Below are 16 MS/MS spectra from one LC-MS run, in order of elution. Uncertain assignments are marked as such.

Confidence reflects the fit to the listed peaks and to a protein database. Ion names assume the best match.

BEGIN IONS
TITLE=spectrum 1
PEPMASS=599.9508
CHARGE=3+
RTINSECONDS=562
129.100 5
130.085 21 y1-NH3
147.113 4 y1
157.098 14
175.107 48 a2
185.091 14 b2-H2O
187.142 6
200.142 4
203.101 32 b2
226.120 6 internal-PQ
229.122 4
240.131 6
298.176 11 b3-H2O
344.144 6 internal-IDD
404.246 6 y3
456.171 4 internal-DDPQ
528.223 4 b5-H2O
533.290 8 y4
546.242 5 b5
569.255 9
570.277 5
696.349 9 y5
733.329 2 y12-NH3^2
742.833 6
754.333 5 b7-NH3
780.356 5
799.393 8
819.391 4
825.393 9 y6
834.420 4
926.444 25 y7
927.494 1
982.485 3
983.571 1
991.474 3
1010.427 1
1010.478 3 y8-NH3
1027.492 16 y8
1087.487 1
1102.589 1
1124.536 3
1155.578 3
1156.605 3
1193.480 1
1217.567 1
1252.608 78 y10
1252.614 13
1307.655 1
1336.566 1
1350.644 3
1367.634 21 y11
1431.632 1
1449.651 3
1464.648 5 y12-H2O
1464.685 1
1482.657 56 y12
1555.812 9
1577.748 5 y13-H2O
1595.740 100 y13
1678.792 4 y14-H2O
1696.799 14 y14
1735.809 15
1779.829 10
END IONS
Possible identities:
#1 TTIDDPQTTEYEKEK, 99%

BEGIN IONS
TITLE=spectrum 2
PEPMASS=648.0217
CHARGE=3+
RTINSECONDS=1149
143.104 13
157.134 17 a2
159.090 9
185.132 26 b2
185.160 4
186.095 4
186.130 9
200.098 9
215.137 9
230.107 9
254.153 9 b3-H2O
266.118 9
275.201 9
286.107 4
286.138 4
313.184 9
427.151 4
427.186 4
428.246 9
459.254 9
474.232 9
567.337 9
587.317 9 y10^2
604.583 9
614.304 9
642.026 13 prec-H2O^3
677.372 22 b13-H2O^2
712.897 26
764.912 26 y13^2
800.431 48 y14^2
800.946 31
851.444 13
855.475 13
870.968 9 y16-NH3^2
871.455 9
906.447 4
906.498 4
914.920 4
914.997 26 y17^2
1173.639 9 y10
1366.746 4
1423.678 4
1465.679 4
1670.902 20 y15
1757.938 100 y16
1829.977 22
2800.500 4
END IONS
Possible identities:
#1 IASAAQLNSVIFREHASK, 90%

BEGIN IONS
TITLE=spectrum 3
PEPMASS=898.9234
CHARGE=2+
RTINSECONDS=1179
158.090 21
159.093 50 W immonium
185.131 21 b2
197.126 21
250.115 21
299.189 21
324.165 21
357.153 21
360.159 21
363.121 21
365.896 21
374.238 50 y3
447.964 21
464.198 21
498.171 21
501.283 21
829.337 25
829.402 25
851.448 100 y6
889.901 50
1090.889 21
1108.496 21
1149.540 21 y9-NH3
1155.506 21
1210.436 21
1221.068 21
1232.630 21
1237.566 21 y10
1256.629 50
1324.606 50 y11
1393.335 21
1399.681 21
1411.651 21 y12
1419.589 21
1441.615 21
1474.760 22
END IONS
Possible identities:
#1 LASNSSADAEYQWNIK, 90%

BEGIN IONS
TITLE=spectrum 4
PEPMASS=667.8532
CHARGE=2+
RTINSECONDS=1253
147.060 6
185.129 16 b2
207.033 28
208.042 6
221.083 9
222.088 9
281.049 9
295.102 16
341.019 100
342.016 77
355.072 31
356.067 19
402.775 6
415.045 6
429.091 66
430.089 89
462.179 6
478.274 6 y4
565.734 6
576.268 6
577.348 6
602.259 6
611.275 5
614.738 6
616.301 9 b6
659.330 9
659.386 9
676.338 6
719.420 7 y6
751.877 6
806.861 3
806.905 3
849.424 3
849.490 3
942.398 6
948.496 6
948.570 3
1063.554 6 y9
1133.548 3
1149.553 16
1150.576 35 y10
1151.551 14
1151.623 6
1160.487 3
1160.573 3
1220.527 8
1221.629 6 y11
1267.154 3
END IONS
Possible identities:
#1 IASDTQIQSMLK, 90%

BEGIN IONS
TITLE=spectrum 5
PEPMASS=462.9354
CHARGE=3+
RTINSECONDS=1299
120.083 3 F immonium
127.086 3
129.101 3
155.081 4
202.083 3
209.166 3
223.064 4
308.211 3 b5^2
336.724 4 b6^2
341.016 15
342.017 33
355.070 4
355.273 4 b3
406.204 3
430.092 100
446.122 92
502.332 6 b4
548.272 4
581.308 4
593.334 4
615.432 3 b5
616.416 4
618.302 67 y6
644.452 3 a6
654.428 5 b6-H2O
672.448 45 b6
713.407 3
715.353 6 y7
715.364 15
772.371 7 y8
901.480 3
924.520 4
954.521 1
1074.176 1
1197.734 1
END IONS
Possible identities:
#1 KIIFIGPPGSAMR, 45%
#2 KILFIGPPGSAMR, 45%
I/L variants: identical fragment masses.

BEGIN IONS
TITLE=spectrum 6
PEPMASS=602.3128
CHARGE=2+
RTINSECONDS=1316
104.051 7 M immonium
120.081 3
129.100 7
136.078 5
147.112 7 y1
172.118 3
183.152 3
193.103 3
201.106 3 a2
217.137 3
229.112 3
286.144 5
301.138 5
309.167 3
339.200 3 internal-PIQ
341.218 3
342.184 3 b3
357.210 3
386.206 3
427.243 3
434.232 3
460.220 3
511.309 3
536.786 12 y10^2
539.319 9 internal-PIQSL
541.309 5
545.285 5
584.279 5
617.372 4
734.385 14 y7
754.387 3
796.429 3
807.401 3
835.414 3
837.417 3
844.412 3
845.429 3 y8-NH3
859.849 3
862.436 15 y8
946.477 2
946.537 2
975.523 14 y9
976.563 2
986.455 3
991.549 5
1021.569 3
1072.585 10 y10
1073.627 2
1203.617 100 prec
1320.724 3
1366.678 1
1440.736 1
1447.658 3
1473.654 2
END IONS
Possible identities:
#1 MPIQSLSGGWK, 99%

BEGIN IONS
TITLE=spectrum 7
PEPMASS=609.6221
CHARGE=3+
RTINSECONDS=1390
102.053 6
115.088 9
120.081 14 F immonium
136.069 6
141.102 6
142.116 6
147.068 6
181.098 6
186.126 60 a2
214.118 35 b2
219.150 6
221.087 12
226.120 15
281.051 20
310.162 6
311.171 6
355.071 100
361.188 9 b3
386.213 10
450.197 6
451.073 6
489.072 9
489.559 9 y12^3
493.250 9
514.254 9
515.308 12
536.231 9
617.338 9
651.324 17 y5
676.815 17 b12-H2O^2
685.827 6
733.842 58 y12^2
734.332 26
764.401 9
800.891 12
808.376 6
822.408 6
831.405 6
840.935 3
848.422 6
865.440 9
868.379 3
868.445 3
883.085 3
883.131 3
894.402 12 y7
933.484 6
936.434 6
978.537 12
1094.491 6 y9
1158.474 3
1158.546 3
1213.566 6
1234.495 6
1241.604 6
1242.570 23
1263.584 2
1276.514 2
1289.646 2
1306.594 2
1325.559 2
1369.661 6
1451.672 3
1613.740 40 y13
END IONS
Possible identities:
#1 NVFPQFAEQDHGFYK, 90%

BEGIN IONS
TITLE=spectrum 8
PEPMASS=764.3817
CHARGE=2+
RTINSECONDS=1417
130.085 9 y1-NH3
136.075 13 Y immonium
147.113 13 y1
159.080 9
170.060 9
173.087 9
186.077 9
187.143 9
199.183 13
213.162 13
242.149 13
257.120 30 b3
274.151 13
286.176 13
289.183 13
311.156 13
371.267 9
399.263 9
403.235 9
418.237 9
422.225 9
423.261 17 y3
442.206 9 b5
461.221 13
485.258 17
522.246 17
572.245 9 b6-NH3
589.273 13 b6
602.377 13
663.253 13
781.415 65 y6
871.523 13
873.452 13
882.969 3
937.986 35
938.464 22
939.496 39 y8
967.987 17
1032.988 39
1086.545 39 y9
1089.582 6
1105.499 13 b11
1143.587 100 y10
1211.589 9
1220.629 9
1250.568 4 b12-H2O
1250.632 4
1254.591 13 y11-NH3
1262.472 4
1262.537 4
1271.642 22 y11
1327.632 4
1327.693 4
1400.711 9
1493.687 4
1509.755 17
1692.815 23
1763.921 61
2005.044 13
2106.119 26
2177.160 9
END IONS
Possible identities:
#1 AGQQGFGTPNFYIK, 99%

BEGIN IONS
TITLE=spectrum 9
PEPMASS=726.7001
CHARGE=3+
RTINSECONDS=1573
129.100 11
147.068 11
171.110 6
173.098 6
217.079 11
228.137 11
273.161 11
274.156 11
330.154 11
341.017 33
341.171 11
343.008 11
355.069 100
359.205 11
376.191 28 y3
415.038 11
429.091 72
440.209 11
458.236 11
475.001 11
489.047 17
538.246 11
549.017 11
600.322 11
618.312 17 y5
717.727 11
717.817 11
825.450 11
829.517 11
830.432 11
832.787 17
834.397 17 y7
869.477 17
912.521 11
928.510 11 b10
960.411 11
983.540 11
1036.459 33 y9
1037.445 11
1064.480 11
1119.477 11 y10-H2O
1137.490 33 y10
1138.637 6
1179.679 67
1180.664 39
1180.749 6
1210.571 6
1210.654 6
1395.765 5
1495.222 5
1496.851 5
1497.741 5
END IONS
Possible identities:
#1 TASVLQTAGVLTDSSEEINSR, 90%

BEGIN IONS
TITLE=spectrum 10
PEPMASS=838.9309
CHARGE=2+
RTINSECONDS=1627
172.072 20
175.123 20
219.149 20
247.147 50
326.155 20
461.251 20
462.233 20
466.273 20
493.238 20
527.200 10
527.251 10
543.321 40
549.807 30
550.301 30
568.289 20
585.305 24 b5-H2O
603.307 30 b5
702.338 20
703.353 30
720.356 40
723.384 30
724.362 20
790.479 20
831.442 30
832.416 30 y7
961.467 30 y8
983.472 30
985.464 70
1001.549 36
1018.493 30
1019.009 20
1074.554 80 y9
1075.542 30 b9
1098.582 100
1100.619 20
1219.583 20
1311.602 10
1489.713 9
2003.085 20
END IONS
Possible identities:
#1 FNDLLIEETPVMQK, 90%

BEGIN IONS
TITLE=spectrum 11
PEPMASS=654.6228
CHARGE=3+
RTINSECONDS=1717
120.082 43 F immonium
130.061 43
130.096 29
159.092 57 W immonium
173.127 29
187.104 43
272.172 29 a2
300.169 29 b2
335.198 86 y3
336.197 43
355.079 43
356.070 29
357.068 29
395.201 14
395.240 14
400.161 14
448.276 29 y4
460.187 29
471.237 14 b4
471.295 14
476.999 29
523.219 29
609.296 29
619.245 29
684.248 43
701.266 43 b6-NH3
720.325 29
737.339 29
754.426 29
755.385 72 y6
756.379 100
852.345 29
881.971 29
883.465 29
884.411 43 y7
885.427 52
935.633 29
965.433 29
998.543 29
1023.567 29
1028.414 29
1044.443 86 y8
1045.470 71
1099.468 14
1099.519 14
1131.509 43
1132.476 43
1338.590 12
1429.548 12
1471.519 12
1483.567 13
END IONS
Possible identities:
#1 WLNGSC[Carbamidomethyl]LSC[Carbamidomethyl]EFC[Carbamidomethyl]ITSK, 90%

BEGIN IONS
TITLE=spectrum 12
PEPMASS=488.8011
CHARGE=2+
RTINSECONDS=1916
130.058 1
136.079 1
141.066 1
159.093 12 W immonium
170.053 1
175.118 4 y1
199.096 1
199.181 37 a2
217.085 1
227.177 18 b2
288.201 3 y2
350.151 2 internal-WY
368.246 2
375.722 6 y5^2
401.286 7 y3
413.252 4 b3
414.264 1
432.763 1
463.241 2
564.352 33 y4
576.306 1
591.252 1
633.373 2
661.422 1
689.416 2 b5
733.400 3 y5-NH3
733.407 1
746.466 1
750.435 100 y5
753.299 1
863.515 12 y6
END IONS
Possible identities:
#1 LLWYLIR, 99%

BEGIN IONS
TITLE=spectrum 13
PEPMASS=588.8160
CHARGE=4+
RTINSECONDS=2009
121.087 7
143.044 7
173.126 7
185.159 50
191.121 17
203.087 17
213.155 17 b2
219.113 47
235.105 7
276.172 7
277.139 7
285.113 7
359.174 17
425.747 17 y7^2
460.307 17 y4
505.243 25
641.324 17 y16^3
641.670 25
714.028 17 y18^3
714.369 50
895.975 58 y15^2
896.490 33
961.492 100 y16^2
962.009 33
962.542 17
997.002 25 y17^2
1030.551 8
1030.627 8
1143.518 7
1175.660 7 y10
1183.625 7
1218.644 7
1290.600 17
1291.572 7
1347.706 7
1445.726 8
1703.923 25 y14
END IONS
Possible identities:
#1 LVFAMSAWDRPLDFKDSLIK, 90%

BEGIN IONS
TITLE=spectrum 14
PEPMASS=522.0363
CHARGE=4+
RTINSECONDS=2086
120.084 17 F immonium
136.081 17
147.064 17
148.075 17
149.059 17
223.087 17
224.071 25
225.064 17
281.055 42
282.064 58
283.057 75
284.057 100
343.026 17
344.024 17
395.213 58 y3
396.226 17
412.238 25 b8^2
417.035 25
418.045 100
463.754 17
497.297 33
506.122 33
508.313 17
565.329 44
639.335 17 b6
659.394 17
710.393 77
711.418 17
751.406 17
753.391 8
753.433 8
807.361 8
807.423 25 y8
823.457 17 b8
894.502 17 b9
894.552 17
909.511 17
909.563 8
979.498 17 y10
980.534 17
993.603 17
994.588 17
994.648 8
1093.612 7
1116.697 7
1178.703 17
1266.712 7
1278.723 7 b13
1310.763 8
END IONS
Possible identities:
#1 GHFSPLALAVLATGNAGIYGR, 60%

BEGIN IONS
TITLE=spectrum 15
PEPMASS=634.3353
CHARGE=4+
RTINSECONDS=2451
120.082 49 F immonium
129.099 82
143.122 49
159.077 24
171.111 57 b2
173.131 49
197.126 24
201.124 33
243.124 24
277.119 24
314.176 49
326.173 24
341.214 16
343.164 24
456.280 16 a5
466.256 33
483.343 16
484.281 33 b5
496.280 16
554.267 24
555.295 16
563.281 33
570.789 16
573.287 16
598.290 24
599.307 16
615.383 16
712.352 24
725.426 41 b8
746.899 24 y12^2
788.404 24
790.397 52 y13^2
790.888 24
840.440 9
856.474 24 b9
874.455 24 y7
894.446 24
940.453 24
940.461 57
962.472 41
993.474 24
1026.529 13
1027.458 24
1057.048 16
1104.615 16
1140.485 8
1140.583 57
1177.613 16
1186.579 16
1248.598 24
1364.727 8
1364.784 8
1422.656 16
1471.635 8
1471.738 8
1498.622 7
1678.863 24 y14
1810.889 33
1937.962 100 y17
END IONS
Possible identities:
#1 VAAELLGAMVSDFDKLVEENQKK, 90%

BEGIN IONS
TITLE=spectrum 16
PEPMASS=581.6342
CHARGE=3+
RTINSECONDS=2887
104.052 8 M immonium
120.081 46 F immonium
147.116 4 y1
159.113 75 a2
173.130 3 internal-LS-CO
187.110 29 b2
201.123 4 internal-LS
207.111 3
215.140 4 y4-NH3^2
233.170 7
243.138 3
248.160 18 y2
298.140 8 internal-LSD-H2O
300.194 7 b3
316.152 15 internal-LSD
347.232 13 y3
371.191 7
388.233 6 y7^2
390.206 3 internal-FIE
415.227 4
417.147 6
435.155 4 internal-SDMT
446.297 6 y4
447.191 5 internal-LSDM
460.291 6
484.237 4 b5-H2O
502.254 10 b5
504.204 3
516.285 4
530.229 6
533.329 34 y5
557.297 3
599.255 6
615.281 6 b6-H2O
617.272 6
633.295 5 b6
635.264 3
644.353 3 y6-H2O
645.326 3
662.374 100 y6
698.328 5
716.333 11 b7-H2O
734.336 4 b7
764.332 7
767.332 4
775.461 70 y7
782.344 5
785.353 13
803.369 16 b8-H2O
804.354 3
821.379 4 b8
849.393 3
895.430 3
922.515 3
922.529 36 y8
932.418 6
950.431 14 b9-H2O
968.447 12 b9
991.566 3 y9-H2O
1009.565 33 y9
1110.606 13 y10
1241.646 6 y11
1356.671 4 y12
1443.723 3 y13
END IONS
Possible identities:
#1 SVLSDMTSFIESVVTK, 99%

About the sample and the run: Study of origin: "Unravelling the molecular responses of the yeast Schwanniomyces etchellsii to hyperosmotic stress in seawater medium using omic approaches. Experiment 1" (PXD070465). Experimental condition: organism: Schwanniomyces etchellsii; strain: CECT 11406; material: yeast cells. The peptides result from digestion with trypsin. Instrument = TripleTOF 6600+.